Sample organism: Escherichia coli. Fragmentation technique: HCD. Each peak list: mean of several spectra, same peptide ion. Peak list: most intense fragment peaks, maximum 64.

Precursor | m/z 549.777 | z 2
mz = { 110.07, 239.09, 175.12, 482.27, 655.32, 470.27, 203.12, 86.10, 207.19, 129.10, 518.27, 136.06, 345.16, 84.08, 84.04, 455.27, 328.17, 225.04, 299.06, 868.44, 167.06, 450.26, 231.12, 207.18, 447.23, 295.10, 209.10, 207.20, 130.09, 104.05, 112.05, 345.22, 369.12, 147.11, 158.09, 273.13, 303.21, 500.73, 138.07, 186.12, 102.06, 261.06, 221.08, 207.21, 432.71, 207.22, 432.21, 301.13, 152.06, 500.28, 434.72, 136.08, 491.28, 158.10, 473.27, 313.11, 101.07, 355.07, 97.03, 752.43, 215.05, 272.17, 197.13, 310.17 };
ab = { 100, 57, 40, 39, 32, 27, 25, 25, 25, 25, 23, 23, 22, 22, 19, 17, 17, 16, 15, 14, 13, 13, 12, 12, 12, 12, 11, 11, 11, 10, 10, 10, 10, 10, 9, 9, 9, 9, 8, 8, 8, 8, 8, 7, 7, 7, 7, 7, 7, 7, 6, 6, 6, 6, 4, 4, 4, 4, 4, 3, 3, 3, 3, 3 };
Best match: MVNVHASGGAR [99%]
Formula: C44H75N17O14S
Calculated monoisotopic mass: 1097.5400 Da
From protein: Orotidine 5'-phosphate decarboxylase (pyrF, P08244)
Organism: Escherichia coli
Order not shown by the fragments: M1-V2, S7-A10
Interpreted peaks:
* 104.05 = imm(M)
* 110.07 = imm(H)
* 158.09 = y1-NH3
* 175.12 = y1
* 203.12 = a2
* 231.12 = b2
* 328.17 = y7++
* 345.16 = b3
* 434.72 = y9++
* 447.23 = y5
* 518.27 = y6
* 655.32 = y7
* 868.44 = y9